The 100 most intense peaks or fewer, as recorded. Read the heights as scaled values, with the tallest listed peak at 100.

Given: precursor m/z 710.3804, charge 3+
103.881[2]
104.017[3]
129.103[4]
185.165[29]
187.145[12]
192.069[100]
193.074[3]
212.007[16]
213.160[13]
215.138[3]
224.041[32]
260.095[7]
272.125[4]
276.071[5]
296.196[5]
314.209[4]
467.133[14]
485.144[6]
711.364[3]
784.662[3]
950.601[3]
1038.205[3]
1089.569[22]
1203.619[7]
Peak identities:
  1089.569 y12+
  1203.619 y13+ +N
  213.160 b2+ +IV
  314.209 b3+ +T
  129.103 y1-H2O+
  296.196 b3-H2O+
  185.165 a2+
  272.125 int(GDV)
Candidate sequences:
1. IVTLEGDVVNPGGSMTGGAVKK (low)

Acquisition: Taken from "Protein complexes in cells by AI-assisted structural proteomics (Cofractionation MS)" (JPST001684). Sample origin: Bacillus subtilis subsp. subtilis str. 168. Digestion: trypsin. For these measurements the instrument was Q Exactive.